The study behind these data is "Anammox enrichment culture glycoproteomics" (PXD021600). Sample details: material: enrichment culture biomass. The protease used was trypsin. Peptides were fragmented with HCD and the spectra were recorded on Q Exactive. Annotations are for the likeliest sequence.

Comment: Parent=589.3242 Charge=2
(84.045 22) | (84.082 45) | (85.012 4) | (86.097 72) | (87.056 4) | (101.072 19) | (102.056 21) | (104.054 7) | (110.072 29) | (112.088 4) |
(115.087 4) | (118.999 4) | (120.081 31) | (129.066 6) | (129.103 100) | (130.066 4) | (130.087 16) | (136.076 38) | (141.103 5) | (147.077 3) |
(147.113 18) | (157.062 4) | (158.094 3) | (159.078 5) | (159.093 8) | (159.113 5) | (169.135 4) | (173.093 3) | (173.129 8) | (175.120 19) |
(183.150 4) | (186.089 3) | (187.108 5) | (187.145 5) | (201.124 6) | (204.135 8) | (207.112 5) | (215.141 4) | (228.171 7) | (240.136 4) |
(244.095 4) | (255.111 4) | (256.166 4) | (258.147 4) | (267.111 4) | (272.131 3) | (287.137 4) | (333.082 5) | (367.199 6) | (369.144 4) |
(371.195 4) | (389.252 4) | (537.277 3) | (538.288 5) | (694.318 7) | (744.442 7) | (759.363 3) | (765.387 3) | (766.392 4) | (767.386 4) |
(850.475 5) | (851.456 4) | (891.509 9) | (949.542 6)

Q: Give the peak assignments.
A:
175.12,y_1
389.25,y_3
744.44,y_6
891.51,y_7
159.08,b_2
287.14,b_3
158.09,y_1-17
84.05,imm Q-17
86.10,imm L/I
87.06,imm N
101.07,imm Q
112.09,imm R-17
120.08,imm F

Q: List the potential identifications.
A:
1) TGQFNQITLR - very strong, 99%